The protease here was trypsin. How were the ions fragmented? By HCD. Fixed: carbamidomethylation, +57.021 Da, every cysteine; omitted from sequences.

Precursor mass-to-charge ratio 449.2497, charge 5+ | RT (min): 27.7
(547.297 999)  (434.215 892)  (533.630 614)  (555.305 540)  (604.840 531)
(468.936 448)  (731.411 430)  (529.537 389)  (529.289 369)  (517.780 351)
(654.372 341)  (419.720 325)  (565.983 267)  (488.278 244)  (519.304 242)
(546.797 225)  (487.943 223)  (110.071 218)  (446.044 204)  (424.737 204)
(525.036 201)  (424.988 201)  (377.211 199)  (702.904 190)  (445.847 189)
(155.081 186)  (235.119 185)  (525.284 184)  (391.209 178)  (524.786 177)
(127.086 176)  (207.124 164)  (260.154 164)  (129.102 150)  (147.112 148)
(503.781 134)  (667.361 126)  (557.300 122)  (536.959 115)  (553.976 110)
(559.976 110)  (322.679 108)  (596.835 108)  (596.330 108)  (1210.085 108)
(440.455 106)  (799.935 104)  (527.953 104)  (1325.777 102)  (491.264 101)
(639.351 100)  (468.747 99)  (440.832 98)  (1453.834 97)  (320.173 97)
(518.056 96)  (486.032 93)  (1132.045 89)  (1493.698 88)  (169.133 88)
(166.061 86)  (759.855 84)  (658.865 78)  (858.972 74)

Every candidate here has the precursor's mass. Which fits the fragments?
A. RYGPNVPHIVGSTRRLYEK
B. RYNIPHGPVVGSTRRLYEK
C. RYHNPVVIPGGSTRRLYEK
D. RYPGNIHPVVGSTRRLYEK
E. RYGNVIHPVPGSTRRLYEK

B fits best. A count of matched b and y ions gives 7 for A, 18 for B, 4 for C, 10 for D and 4 for E.

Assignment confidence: 0.99
Peak identities: 147.11 y1; 555.31 y9^2; 604.84 y10^2; 654.37 y11^2; 702.90 y12^2; 468.94 y12^3; 731.41 y13^2; 487.94 y13^3; 799.94 y14^2; 533.63 y14^3; 565.98 y15^3; 320.17 b2; 434.22 b3; 547.30 b4; 322.68 b5^2; 391.21 b6^2; 419.72 b7^2; 517.78 b9^2; 129.10 y1-H2O; 546.80 y9-NH3^2; 596.33 y10-NH3^2; 529.29 b4-H2O; 519.30 a4; 445.85 precursor-NH3^5; 127.09 int GP-CO; 155.08 int GP; 207.12 int PH-CO; 235.12 int PH; 110.07 Imm-H; 446.04 precursor-NH3^5+i; 488.28 y13^3+i; 596.84 y10-NH3^2+i